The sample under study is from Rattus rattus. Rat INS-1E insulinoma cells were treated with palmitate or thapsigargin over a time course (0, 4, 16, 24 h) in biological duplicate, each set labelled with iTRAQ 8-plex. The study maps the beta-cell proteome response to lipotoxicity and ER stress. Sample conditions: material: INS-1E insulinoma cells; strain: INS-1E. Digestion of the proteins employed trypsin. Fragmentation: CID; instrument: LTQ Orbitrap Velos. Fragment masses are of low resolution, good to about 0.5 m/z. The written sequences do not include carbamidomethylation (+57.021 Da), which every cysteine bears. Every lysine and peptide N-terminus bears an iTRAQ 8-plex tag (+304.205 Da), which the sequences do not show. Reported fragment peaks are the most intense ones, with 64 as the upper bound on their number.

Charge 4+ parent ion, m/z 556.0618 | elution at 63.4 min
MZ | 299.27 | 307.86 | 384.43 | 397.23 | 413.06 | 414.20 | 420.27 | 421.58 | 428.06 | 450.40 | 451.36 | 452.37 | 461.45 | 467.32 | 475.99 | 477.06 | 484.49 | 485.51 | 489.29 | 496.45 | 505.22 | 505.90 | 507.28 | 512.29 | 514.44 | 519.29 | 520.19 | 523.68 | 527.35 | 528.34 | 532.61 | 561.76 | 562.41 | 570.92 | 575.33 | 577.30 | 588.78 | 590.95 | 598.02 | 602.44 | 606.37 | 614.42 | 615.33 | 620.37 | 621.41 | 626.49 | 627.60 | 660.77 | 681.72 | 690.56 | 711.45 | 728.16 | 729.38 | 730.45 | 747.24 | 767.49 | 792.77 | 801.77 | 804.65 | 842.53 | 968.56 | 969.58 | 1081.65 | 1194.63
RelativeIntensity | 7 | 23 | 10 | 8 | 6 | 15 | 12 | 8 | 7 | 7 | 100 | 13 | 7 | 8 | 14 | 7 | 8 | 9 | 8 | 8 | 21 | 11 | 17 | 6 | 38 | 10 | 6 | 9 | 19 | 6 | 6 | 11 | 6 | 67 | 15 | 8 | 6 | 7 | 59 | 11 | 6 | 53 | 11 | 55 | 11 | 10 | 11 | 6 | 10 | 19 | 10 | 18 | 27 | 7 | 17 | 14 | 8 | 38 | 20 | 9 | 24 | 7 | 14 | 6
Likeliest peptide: DSIFSNLIGQLDYK
ID confidence: very high, 99%
Mods: only the fixed ones
Molecular formula: C87[13C]14H161N23[15N]2O30
Calculated monoisotopic mass: 2220.2252 Da
Error: -3.2 ppm
Share of listed intensity explained: 71%
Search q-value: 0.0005
Protein: Trifunctional enzyme subunit alpha, mitochondrial (Hadha, Q64428)
Protein positions: 423-436
Precursor neutral mass: 2220.218 Da
What each peak is:
  307.86 y2²⁺
  384.43 b4²⁺
  420.27 b1
  451.36 y1
  452.37 y1 iso1
  489.29 b2-H2O
  507.28 b2
  514.44 y6²⁺
  570.92 y7²⁺
  598.02 b8²⁺
  602.44 b3-H2O
  614.42 y2
  615.33 y2 iso1
  620.37 b3
  621.41 b3 iso1
  626.49 b9²⁺
  627.60 y8²⁺
  690.56 b10²⁺
  711.45 y3-H2O
  728.16 y10²⁺
  729.38 y3
  730.45 y3 iso1
  747.24 b11²⁺
  767.49 b4
  801.77 y11²⁺
  804.65 b12²⁺
  842.53 y4
  968.56 b6
  969.58 b6 iso1
  1081.65 b7
  1194.63 b8